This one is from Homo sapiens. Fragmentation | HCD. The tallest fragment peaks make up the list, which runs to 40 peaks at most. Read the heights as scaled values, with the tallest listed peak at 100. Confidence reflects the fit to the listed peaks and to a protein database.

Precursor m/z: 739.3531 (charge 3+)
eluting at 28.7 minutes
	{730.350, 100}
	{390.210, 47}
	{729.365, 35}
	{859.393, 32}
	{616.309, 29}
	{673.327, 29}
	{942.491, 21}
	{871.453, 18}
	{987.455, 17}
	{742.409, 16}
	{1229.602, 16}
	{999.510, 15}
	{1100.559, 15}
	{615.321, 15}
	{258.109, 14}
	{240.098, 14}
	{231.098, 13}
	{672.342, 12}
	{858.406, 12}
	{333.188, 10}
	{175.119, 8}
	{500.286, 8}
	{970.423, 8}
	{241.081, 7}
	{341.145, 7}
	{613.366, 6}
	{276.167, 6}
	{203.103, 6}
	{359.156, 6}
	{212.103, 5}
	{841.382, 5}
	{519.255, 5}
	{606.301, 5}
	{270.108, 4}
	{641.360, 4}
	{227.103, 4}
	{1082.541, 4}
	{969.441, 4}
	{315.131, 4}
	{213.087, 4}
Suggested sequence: TELRIEEAGTEQEGGPQ[Deamidated]GGTR
Posterior probability: 0.98
Elemental formula: C89H146N28O38
Intensity explained: 85%
Backbone bonds with an ion: 18 of 20
Source protein: KN motif and ankyrin repeat domain-containing protein 4 (KANK4, Q5T7N3)
Position in protein: 497-517
Organism: Homo sapiens
Residues whose order the peaks leave open: T1-E2, L3-R4
Annotation: 175.119 is y1; 276.167 is y2; 333.188 is y3; 390.210 is y4; 519.255 is y5; 616.309 is y6; 673.327 is y7; 730.350 is y8; 859.393 is y9; 987.455 is y10; 231.098 is b2; 500.286 is b4; 613.366 is b5; 742.409 is b6; 871.453 is b7; 942.491 is b8; 999.510 is b9; 1100.559 is b10; 1229.602 is b11; 841.382 is y9-H2O; 969.441 is y10-H2O; 970.423 is y10-NH3; 213.087 is b2-H2O; 1082.541 is b10-H2O; 606.301 is b11-H2O++; 203.103 is a2; 212.103 is internal-GGP; 227.103 is internal-PQ[Deamidated]; 240.098 is internal-EQ-H2O; 258.109 is internal-EQ; 315.131 is internal-QEG; 341.145 is internal-EGGP; 359.156 is internal-TEQ